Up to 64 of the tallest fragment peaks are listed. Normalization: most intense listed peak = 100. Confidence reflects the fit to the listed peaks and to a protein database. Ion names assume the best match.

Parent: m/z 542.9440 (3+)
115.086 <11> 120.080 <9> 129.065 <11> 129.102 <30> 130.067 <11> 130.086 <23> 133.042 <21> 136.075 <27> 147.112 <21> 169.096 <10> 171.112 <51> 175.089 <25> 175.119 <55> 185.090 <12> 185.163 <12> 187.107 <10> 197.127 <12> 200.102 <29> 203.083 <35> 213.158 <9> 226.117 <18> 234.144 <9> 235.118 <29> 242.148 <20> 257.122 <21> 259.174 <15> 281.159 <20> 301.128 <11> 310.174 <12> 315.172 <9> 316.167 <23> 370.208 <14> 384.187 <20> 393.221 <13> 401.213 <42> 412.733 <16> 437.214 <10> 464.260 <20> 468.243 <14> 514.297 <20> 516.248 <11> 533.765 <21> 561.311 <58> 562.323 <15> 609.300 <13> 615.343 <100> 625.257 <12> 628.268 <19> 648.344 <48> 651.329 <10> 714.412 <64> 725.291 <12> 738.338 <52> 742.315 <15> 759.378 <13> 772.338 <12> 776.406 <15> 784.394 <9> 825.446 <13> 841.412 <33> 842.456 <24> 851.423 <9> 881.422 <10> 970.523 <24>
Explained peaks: 561.311 = y5 | 175.119 = y1 | 738.338 = b7 | 648.344 = y6 | 316.167 = y6-NH3++ | 533.765 = b10++ | 281.159 = y5++ | 464.260 = y4 | 384.187 = int. QSPA | 776.406 = y7 | 393.221 = y3 | 759.378 = y7-NH3 | 609.300 = b6 | 437.214 = b4 | 120.080 = immonium F | 851.423 = b8
Suggested sequence: IAHDTAEIQSPAFAR (confidence 0.99)
Formula: C71H111N21O23
Calculated mass: 1625.8162 Da
Mass error: -3.7 ppm
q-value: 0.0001
Source protein: Uncharacterized protein (NITMOv2_4556, A0A0K2GJ21)
Neutral mass: 1625.810 Da
Another precursor seems to contribute: LGAQVTLPER/2 at m/z 542.31, with 171.112 = b2 | 242.148 = b3 | 370.208 = b4 | 401.213 = y3 | 514.297 = y4 | 615.343 = y5 | 714.412 = y6 | 970.523 = y9

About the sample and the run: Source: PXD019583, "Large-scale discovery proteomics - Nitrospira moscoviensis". The sample was obtained from Nitrospira moscoviensis. Recorded for this sample: run type: fraction series; strain: M-1; genome: NZ_CP011801.1; material: cells; medium: NOB mineral salts medium with nitrite; setting: membrane bioreactor, steady state; extract: soluble protein fraction, high pH reversed-phase fractionated; fraction: high pH fraction 4. The protein sample was treated with trypsin for digestion. Run on Q Exactive.